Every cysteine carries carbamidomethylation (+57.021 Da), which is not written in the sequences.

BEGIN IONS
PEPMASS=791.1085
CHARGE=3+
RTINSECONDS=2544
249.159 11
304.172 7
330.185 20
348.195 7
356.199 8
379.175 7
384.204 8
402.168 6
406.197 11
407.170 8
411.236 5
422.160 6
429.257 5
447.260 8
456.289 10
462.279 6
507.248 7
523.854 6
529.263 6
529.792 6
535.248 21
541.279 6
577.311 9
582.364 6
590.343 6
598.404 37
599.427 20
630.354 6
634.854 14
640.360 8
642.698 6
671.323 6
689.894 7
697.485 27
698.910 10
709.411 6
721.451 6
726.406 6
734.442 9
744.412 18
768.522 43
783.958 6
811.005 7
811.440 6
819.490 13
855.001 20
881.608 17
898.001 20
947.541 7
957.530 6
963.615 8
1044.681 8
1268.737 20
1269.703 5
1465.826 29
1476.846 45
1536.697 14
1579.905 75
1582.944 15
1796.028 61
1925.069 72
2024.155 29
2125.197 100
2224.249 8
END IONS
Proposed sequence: FVTVESAAVAKPITVNPGKEWK
Confidence: high, 99%
Modified residues: none
Elemental formula: C110H175N27O31
Theoretical neutral mass: 2370.2947 Da
Precursor error: +3.8 ppm
Bonds covered: 15 of 21
Residues the ladder does not order: P12-I13, V15-N16, P17-G18, K19-K22
Explained peaks: 590.343: y4, 744.412: y6, 957.530: y8, 529.792: y9++, 1268.737: y11, 634.854: y11++, 698.910: y12++, 734.442: y13++, 783.958: y14++, 819.490: y15++, 855.001: y16++, 1796.028: y17, 1925.069: y18, 2024.155: y19, 2125.197: y20, 2224.249: y21, 348.195: b3, 447.260: b4, 726.406: y6-H2O, 689.894: y12-H2O++, 330.185: b3-H2O, 429.257: b4-H2O

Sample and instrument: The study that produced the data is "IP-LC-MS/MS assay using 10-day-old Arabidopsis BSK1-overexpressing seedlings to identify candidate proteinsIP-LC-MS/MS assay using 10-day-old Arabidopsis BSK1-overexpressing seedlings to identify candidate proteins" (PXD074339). The sample was sourced from Arabidopsis thaliana. The sample: material: seedlings; time: 10 days; extract: anti-GFP immunoprecipitation. Enzyme: trypsin. Fragment spectra were generated by CID and measured on timsTOF Pro.